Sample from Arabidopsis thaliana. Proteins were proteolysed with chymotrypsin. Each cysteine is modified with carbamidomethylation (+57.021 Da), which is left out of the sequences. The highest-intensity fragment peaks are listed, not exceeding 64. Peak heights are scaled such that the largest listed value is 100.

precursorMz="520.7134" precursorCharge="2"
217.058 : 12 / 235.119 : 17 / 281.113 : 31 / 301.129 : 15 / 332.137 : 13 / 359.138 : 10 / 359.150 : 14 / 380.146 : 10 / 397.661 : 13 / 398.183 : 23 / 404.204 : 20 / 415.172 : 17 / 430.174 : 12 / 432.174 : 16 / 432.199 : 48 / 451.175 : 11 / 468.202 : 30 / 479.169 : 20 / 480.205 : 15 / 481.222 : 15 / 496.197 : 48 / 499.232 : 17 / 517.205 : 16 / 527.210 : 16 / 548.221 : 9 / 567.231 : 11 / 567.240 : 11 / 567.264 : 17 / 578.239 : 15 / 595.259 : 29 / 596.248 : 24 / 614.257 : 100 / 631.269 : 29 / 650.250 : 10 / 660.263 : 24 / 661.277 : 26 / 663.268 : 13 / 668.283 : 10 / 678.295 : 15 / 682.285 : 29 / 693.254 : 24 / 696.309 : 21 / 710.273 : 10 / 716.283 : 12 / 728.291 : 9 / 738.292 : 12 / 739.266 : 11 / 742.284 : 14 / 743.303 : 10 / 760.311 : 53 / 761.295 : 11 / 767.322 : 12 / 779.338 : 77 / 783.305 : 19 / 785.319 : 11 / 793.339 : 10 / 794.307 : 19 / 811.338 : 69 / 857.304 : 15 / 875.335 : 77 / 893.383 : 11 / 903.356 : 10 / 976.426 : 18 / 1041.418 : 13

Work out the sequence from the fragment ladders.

The precursor sits at m/z 520.7134 with charge 2+, so the neutral mass is 1039.412 Da.

y ions: C-terminus first, starting mass water plus a proton (19.018):
y2 281.113: +262.095 = perhaps D + F, or M + M (order unknown)
y? 682.285: +401.172 = an unresolved gap
y? 779.338: +97.053 = P
y? 893.383: +114.045 = N
Gap from the last y ion to MH+: 147.04 = M(+15.99)

b series | from N-terminus | start H+ (1.007):
b? 359.138: +358.131 = an unresolved gap
b? 496.197: +137.059 = H
b? 760.311: +264.114 = perhaps T + Y (order unknown)
b? 875.335: +115.024 = D
Step from the last b ion to MH+ less water: 147.07 = F

Result: M[Oxidation]NPH[264.114 Da]DF, incomplete where a mass is shown.

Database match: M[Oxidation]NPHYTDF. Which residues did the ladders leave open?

YT weighs 264.111, for the gap of 264.114.
Its calculated mass is 1039.407 Da, and the precursor gives 1039.412.

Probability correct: 99%
Peak identities:
m/z 281.113: y2
m/z 359.138: b3
m/z 380.146: int. YTD
m/z 398.183: int. PHY
m/z 432.199: b4-CH4SO
m/z 468.202: a4
m/z 479.169: b4-NH3
m/z 496.197: b4
m/z 499.232: int. PHYT
m/z 517.205: int. HYTD
m/z 527.210: y4-H2O
m/z 595.259: b5-CH4SO
m/z 614.257: int. PHYTD
m/z 682.285: y5
m/z 696.309: b6-CH4SO
m/z 760.311: b6
m/z 779.338: y6
m/z 811.338: b7-CH4SO
m/z 875.335: b7
m/z 893.383: y7